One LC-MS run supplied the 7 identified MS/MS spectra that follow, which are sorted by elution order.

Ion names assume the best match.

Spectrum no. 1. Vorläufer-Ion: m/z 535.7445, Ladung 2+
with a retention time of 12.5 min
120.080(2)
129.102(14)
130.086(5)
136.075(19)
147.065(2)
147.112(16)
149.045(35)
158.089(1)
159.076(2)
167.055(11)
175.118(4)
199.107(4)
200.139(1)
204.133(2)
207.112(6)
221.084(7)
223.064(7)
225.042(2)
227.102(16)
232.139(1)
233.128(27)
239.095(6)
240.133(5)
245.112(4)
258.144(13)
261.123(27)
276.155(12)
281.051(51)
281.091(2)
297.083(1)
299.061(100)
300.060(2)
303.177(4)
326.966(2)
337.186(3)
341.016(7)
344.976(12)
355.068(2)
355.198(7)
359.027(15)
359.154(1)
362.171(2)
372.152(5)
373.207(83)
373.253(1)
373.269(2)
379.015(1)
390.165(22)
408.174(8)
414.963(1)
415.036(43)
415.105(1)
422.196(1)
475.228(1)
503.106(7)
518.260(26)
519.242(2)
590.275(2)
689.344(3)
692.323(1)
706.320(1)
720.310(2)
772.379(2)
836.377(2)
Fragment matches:
y1	147.11
y2	204.13
y5	590.28
y6	689.34
y7	836.38
y1-H2O	129.10
y1-NH3	130.09
y7-CH4SO	772.38
a2	207.11
immonium Y	136.08
Candidates: {"AYM[Oxidation]VQEEGK": "fairly confident, 90%"}
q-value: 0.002
Order not fixed by the main ion series: A1-Y2, Q5-E7

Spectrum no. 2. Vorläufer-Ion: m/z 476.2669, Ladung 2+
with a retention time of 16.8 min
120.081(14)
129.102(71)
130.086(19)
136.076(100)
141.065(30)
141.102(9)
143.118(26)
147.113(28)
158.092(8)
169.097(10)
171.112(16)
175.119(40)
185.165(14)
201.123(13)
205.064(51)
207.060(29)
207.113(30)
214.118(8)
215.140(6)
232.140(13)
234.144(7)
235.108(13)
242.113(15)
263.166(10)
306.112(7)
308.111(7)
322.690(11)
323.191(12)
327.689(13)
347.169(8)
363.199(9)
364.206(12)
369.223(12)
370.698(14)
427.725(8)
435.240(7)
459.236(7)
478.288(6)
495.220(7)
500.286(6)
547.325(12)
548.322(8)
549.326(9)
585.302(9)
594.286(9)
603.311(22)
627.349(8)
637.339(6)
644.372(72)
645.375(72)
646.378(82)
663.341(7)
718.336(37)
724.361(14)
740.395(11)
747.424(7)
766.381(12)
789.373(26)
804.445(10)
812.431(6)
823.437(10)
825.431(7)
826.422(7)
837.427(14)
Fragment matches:
y1	175.12
y3	363.20
y6	724.36
y7	823.44
y1-NH3	158.09
immonium F	120.08
Candidates: {"KVDVFTSR": "fairly confident, 90%"}
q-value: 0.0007
Order not fixed by the main ion series: D3-F5, T6-S7

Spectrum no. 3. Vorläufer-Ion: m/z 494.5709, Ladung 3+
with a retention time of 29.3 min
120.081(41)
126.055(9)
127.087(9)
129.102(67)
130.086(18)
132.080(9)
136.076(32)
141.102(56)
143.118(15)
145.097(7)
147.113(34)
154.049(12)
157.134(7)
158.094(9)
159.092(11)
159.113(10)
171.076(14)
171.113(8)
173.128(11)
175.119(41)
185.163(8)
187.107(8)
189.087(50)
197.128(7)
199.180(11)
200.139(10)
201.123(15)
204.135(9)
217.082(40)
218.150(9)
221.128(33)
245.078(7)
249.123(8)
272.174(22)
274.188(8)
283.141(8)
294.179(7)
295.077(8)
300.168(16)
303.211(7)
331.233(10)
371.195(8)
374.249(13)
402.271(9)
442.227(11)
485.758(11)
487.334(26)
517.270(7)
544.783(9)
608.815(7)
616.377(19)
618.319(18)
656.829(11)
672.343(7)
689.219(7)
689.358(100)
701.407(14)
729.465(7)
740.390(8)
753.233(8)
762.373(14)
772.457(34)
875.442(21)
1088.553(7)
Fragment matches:
y1	175.12
y2	303.21
y3	374.25
y4	487.33
y5	616.38
y6	729.47
y9	1088.55
y9^2+	544.78
b2	295.08
b6	753.23
y1-NH3	158.09
Candidates: {"M[Oxidation]M[Oxidation]VDEDLELAKR": "fairly confident, 90%"}
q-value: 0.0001
Order not fixed by the main ion series: D4-D6

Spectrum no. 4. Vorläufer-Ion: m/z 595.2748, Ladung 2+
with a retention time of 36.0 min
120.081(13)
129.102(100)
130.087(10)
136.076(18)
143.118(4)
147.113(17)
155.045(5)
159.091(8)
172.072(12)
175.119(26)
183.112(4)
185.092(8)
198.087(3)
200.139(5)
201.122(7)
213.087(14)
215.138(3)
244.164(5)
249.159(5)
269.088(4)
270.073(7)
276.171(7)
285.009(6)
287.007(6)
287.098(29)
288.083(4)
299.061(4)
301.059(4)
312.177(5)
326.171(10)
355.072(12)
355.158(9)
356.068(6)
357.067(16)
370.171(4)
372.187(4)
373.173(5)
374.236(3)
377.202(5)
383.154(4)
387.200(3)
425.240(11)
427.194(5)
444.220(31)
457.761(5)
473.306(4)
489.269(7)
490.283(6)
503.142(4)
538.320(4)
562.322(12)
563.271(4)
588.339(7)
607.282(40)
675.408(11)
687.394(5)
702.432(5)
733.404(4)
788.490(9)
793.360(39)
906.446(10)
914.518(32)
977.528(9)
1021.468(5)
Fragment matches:
y1	147.11
y3	374.24
y4	473.31
y5	588.34
y6	687.39
b4	503.14
y1-H2O	129.10
y1-NH3	130.09
a2	213.09
precursor-CH4SO^2+	563.27
Candidates: {"[Gln->pyro-Glu]-QEDM[Oxidation]VDVNLK": "fairly confident, 90%"}
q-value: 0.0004
Order not fixed by the main ion series: Q1-M4, N8-L9

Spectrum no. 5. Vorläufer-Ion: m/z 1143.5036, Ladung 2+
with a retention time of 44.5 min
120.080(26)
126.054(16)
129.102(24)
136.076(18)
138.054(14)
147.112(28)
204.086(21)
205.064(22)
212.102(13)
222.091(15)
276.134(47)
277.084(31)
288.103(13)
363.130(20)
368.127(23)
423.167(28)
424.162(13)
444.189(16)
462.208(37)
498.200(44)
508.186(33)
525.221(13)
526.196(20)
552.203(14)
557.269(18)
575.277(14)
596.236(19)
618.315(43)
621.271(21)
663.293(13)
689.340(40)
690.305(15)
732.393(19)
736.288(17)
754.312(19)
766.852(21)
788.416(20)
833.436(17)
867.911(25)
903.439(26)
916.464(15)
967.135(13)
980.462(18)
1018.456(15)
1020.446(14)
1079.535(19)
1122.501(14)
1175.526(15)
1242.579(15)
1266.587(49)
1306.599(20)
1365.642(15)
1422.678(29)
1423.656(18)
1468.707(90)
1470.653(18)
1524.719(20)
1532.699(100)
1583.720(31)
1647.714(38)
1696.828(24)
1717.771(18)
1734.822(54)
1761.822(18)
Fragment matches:
y1	147.11
y6	732.39
y7	833.44
y8	980.46
y10	1306.60
y12	1532.70
y12^2+	766.85
y13	1647.71
b4	363.13
b5	526.20
b7	754.31
y1-H2O	129.10
y9-CH4SO	1079.54
y13-CH4SO	1583.72
b3-H2O	288.10
b5-H2O	508.19
b6-H2O	621.27
b7-CH4SO	690.31
b7-H2O	736.29
a5	498.20
int(M[Oxidation]GY)	368.13
immonium Y	136.08
Candidates: {"GTM[Oxidation]GYLDPEYYM[Oxidation]TNQLTEK": "confident, 99%"}
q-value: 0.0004
Order not fixed by the main ion series: G1-G4, P8-E9, N14-E18
Probable co-eluting peptide: FQM[Oxidation]EPNTGVTFDDVAGVDEAK, charge 2, m/z 1143.51; its peaks: b2 276.13, b3 423.17, y8 788.42, y9 903.44, b9 1020.45, y12 1266.59, y14 1422.68, y17 1734.82

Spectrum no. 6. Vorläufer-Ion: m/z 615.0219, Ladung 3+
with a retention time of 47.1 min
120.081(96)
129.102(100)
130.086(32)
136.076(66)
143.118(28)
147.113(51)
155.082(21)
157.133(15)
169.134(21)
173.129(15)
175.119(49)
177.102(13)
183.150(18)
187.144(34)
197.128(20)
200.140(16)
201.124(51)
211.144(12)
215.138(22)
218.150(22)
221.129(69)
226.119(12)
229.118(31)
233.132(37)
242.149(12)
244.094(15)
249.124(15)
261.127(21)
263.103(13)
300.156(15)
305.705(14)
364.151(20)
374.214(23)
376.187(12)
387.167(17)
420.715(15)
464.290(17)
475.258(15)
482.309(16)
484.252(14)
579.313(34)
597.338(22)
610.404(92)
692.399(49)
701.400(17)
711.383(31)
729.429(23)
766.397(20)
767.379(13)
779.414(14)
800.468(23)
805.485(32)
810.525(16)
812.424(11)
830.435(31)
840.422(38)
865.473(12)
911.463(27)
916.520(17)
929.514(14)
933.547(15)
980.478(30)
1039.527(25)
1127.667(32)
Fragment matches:
y1	147.11
y5	610.40
y5^2+	305.71
y7	810.53
y10	1127.67
b2	261.13
b3	374.21
b4	475.26
y1-H2O	129.10
y1-NH3	130.09
y3-NH3^2+	200.14
b2-CH4SO	197.13
a2	233.13
immonium Y	136.08
Candidates: {"M[Oxidation]IITLQPGYSIPPLRK": "fairly confident, 90%"}
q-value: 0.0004
Order not fixed by the main ion series: M1-I2, L5-Q6, P7-Y9, S10-I11, P12-R15
Probable co-eluting peptide: KPGSNLNEAQIIDFVAK, charge 3, m/z 615.33; its peaks: y2 218.15, y4 464.29, b5 484.25, y5 579.31, b6 597.34, y6 692.40, b7 711.38, y7 805.49, b8 840.42, b9 911.46, y8 933.55

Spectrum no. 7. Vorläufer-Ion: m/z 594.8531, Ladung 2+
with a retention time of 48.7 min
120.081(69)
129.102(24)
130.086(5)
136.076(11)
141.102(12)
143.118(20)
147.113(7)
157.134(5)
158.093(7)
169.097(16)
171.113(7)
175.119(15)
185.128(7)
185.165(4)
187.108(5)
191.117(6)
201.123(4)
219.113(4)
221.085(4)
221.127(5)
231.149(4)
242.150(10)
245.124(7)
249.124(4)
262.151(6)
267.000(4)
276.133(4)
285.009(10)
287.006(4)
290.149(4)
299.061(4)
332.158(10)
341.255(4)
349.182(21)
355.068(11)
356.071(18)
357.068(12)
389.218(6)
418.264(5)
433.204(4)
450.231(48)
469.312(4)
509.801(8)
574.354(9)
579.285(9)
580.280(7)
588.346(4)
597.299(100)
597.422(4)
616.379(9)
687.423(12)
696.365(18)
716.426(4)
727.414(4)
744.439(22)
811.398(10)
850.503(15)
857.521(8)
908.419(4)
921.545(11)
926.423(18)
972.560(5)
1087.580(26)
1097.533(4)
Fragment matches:
y1	147.11
y4	418.26
y6	574.35
y8	850.50
y9	921.55
y10^2+	509.80
b2	171.11
y1-H2O	129.10
y1-NH3	130.09
a2	143.12
immonium Y	136.08
Candidates: {"GIPAYLGVLGTK": "fairly confident, 90%"}
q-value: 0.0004
Order not fixed by the main ion series: G1-I2, Y5-L6, G7-V8, L9-T11

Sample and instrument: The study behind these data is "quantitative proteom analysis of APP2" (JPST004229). Material from Arabidopsis thaliana was analysed. The study examines how Rubisco large subunit (RbcL) in Arabidopsis is processed at its N-terminus by chloroplast aminopeptidases (MetAP1C, AMPP2) and the acetyltransferase GNAT7. It asks how disrupting this pathway affects Rubisco assembly, stimulation and stability. This dataset is a quantitative proteome analysis related to AMPP2. Protease: trypsin. Spectra were recorded on Orbitrap Exploris 480 using HCD fragmentation.